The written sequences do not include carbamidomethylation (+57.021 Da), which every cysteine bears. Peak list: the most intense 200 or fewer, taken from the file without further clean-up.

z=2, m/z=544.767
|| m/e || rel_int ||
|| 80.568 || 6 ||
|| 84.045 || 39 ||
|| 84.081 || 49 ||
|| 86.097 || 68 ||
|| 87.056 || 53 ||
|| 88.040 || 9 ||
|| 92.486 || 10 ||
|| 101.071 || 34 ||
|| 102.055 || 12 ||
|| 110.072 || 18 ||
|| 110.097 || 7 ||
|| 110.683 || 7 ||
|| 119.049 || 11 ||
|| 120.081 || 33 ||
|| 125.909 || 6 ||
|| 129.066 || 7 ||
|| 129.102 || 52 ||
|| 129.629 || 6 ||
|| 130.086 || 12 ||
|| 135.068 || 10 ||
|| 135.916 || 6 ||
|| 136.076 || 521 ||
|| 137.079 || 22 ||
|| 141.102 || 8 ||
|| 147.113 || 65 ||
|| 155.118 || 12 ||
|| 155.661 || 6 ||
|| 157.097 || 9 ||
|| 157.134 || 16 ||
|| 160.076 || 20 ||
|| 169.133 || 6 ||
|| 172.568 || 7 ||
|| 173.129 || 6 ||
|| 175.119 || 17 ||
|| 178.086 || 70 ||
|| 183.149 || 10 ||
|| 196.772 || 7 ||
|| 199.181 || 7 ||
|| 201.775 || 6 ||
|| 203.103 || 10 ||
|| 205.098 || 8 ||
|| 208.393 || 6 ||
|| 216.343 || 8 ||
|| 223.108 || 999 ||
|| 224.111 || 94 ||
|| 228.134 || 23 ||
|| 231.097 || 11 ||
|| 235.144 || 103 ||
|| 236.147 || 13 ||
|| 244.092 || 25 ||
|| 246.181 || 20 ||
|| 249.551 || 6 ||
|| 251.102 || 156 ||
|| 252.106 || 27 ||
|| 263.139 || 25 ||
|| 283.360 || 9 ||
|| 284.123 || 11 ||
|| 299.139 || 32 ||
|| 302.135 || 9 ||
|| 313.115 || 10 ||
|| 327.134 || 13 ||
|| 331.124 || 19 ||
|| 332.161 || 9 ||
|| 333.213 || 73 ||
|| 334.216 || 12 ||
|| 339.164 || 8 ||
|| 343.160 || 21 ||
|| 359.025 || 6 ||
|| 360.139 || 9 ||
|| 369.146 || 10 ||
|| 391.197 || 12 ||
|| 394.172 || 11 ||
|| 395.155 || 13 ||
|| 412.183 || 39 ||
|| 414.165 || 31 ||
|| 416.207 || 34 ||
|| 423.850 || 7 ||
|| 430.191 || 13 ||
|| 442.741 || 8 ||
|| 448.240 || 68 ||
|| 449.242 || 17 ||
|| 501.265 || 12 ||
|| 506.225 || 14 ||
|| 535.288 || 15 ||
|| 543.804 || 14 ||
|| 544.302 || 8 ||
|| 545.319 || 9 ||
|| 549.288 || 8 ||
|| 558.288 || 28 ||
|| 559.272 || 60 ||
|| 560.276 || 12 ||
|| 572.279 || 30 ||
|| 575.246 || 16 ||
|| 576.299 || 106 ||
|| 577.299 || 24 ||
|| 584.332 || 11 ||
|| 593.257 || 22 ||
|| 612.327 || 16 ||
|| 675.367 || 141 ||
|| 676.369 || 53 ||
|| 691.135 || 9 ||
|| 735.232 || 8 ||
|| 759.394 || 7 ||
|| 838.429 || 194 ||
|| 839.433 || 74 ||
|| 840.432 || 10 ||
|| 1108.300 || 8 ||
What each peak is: 147.11: y1; 246.18: y2; 333.21: y3; 448.24: y4; 576.30: y5; 675.37: y6; 838.43: y7; 251.10: b2; 414.17: b3; 129.10: y1-H2O; 130.09: y1-NH3; 558.29: y5-H2O; 559.27: y5-NH3; 223.11: a2; 228.13: internal VQ; 235.14: internal YV-CO; 244.09: internal QD; 263.14: internal YV; 284.12: internal DSV-H2O; 299.14: internal YY-CO; 302.14: internal DSV; 313.12: internal QDS-H2O; 327.13: internal YY; 331.12: internal QDS; 343.16: internal VQD; 391.20: internal YVQ; 430.19: internal VQDS; 506.23: internal YVQD; 84.05: imm. Q-NH3; 84.08: imm. K-NH3; 88.04: imm. D; 101.07: imm. Q; 136.08: imm. Y; 137.08: imm. Y iso1; 224.11: a2 iso1; 236.15: internal YV-CO iso1; 252.11: b2 iso1; 334.22: y3 iso1; 449.24: y4 iso1; 560.28: y5-NH3 iso1; 577.30: y5 iso1; 676.37: y6 iso1; 839.43: y7 iso1; 840.43: y7 iso2
ID: SYYVQDSVK [near certain, 99%]
Share of listed intensity explained: 79% | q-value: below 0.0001 | From protein: SEC14-like protein 2 (sec14l7, A0A8C4DZT9) | Measured neutral mass: 1087.519 Da | Residues the ladder does not order: S1-Y2

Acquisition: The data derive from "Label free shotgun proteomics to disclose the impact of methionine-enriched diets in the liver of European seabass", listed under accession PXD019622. Sample: Dicentrarchus labrax. Conditions of this sample: material: liver; time: 85 days of feeding. Protein cleavage by trypsin. Measurements were performed with Q Exactive as the instrument.